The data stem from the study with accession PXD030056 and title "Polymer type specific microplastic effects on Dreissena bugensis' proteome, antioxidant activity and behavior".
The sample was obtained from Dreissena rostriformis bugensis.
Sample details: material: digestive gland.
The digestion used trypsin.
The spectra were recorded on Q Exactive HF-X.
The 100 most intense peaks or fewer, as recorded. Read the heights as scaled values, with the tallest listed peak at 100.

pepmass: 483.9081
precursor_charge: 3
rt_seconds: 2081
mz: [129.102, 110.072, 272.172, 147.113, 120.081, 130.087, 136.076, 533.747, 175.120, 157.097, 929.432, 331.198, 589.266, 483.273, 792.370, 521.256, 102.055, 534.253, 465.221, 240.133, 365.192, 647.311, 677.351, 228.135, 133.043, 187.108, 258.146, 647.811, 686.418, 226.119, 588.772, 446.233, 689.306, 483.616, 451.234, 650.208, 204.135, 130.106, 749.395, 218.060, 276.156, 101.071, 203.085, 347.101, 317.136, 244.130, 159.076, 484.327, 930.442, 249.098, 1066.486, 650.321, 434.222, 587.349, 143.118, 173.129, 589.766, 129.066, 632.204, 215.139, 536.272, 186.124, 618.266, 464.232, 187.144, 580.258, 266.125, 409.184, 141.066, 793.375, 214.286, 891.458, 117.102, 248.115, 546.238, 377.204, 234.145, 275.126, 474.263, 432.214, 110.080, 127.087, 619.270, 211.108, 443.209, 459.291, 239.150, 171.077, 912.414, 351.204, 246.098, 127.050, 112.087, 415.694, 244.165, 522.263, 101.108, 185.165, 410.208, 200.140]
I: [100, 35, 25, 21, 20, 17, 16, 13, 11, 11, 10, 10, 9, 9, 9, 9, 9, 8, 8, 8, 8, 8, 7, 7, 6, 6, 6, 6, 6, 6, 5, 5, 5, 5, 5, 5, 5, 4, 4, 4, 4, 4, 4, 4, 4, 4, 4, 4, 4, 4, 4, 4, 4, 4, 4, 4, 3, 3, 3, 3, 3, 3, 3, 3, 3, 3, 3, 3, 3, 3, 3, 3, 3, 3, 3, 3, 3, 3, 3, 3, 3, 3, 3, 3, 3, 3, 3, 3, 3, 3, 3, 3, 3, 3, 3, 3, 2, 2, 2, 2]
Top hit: GVVQHHDGVSGTEK
Reliability: secure
PTMs: none
Chemical formula: C60H96N20O22
Calculated monoisotopic mass: 1448.7008 Da
Precursor error: +1.1 ppm
Share of listed intensity explained: 58%
Bond coverage: 11 of 13
Measured neutral mass: 1448.702 Da
Peptide ends: one end was not made by the enzyme
Stretches of unproven order: G1-V2, V3-Q4
Annotated peaks:
y1	147.11
y2	276.16
y3	377.20
y4	434.22
y5	521.26
y7	677.35
y8	792.37
y9	929.43
y9²⁺	465.22
y10	1066.49
y10²⁺	533.75
y12²⁺	647.31
b2	157.10
b8²⁺	415.69
y1-NH3	130.09
y2-H2O	258.15
y9-NH3	912.41
y11-H2O²⁺	588.77
y11-NH3²⁺	589.27
a2	129.10
int. GT-H2O	141.07
int. GT	159.08
int. VS	187.11
int. VQ-CO	200.14
int. GVS-H2O	226.12
int. VQ	228.14
int. GVS	244.13
int. QH	266.13
int. HH	275.13
int. VQH	365.19
int. HDGV	409.18
immonium Q	101.07
immonium K	101.11
immonium E	102.06
immonium H	110.07
a2 iso1	130.11
y5 iso1	522.26
y10²⁺ iso1	534.25
y11-NH3²⁺ iso1	589.77
y12²⁺ iso1	647.81
y8 iso1	793.38
y9 iso1	930.44